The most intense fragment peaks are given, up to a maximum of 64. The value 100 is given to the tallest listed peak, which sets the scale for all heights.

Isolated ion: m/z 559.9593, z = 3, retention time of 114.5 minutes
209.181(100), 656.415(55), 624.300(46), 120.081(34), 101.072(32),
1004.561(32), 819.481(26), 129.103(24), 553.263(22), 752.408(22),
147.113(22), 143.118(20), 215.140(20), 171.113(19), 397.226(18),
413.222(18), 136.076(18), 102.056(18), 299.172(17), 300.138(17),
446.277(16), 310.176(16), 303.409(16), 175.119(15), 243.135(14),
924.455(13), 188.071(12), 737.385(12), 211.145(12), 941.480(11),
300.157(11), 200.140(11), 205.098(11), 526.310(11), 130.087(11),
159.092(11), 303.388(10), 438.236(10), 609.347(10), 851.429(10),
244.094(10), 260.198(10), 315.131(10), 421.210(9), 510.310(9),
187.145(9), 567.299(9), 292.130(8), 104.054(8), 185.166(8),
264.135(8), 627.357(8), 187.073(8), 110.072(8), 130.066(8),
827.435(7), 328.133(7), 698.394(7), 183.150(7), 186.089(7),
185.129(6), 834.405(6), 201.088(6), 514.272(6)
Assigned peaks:
147.113: y1 +K
310.176: y2 +Y
438.236: y3 +Q
553.263: y4 +D
624.300: y5 +A
737.385: y6 +L
851.429: y7 +N
211.145: b2 +LP
413.222: b4 +MA
526.310: b5 +L
627.357: b6 +T
698.394: b7 +A
827.435: b8 +E
941.480: b9 +N
129.103: y1-H2O
130.087: y1-NH3
421.210: y3-NH3
834.405: y7-NH3
609.347: b6-H2O
924.455: b9-NH3
183.150: a2
299.172: internal NLA
300.138: internal PMA
300.157: internal LAD
315.131: internal AEN
514.272: internal PMALT
101.072: immonium Q
102.056: immonium E
104.054: immonium M
136.076: immonium Y
Best match: LPMALTAENLADQYK [high]
Modifications: none
Chemical formula: C74H120N18O24S
Calculated mass: 1676.8444 Da
Precursor mass error: +7.0 ppm
Share of listed intensity explained: 42%
From protein: HL08109p (Acaa, Q9VL70)
Protein's organism: Drosophila melanogaster
Measured neutral mass: 1676.856 Da

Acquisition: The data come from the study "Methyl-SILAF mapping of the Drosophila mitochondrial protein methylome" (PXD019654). The sample material stems from Drosophila melanogaster. The proteins had been digested by trypsin. Fragmentation = HCD.